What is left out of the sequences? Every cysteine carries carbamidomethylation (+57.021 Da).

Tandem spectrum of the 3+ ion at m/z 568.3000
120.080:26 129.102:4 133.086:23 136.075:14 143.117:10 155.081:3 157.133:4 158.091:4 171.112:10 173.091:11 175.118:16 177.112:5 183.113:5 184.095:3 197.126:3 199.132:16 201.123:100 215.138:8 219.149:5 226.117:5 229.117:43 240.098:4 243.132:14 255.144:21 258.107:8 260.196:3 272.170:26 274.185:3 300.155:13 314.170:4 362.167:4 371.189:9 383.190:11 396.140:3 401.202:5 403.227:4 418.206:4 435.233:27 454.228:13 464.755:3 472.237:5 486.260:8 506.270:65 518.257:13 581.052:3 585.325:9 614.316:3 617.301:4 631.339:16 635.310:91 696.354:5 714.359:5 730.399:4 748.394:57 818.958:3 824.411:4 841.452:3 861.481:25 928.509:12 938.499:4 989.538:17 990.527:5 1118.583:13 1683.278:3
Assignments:
m/z 175.118: y1
m/z 272.170: y2
m/z 435.233: y3
m/z 506.270: y4
m/z 635.310: y5
m/z 748.394: y6
m/z 861.481: y7
m/z 989.538: y8
m/z 1118.583: y9
m/z 229.117: b2
m/z 300.155: b3
m/z 401.202: b4
m/z 472.237: b5
m/z 585.325: b6
m/z 714.359: b7
m/z 158.091: y1-NH3
m/z 255.144: y2-NH3
m/z 418.206: y3-NH3
m/z 383.190: b4-H2O
m/z 454.228: b5-H2O
m/z 696.354: b7-H2O
m/z 824.411: b8-H2O
m/z 201.123: a2
m/z 155.081: AT-H2O internal
m/z 173.091: AT internal
m/z 215.138: LE-CO internal
m/z 240.098: EQ-H2O internal
m/z 243.132: LE internal
m/z 258.107: EQ internal
m/z 314.170: ALE internal
m/z 371.189: LEQ internal
m/z 136.075: Imm-Y
Sequences that fit:
#1 DLATALEQLLQ(deam)AYPR | near certain
Elemental formula: C76H123N19O25 | Calculated mass: 1701.8938 Da | Error: -9.1 ppm | Matched intensity: 75% | Bonds covered: 13 of 14 | Species: Homo sapiens

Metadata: Species sampled: Homo sapiens. Proteolytic enzyme: trypsin. Precursor fragmentation: HCD.